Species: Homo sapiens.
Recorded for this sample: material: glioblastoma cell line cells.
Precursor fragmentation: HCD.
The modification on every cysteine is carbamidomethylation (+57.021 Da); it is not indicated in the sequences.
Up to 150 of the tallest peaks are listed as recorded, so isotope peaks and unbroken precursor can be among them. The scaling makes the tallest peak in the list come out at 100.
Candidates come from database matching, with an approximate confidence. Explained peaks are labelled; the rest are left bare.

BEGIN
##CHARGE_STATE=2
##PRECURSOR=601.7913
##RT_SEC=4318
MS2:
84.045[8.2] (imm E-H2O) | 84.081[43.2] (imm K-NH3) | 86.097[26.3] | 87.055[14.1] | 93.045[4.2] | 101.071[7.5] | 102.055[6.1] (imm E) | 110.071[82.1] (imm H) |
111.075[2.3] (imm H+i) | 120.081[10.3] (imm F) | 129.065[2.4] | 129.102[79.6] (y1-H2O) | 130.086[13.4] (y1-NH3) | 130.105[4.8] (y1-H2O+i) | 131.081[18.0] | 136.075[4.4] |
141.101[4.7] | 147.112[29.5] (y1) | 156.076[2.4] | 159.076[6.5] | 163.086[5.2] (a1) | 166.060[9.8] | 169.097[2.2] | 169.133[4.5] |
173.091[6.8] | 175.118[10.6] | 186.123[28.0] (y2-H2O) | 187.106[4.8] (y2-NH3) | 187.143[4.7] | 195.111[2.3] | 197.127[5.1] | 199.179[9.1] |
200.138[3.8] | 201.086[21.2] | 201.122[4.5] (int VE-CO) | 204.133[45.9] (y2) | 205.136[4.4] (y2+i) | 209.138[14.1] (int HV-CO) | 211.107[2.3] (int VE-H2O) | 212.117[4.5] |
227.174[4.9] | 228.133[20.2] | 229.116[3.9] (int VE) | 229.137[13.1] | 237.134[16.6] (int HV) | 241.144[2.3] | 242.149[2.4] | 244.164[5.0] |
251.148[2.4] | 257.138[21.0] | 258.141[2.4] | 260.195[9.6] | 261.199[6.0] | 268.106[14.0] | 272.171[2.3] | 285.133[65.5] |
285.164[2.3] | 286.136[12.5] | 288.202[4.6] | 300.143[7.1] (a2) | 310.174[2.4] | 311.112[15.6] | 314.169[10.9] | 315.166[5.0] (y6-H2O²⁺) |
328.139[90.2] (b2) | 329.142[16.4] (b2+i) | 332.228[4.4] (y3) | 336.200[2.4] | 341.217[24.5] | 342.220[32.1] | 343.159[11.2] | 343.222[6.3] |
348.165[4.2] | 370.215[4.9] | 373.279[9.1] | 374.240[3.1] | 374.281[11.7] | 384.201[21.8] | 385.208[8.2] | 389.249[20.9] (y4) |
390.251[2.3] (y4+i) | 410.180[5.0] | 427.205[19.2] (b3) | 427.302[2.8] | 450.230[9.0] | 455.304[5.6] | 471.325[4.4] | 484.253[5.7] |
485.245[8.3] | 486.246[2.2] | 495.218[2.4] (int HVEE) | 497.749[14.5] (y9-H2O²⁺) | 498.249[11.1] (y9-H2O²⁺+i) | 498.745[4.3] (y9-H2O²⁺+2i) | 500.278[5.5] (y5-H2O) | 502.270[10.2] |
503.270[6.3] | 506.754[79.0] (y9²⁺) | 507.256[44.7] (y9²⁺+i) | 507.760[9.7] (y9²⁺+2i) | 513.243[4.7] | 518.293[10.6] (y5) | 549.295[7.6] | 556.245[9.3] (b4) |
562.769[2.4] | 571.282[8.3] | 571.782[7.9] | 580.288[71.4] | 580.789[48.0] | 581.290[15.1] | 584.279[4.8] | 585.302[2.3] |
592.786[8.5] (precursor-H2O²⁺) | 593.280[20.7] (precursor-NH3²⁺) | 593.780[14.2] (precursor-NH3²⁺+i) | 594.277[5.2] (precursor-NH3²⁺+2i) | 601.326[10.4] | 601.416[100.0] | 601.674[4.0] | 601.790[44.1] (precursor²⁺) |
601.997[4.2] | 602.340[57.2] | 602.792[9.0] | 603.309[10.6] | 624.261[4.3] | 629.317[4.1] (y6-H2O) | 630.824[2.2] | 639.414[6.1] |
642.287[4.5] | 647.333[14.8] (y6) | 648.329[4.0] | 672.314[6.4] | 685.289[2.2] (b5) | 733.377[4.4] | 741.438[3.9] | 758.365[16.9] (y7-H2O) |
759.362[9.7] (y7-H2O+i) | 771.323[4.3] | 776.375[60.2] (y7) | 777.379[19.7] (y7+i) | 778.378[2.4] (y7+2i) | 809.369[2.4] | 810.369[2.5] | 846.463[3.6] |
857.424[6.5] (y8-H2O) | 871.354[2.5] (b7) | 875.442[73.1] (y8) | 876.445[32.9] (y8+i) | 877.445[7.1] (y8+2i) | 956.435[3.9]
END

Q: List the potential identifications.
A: [Carbamyl]-FHVEEEGKGK
Confidence: 0.99
Runners-up: none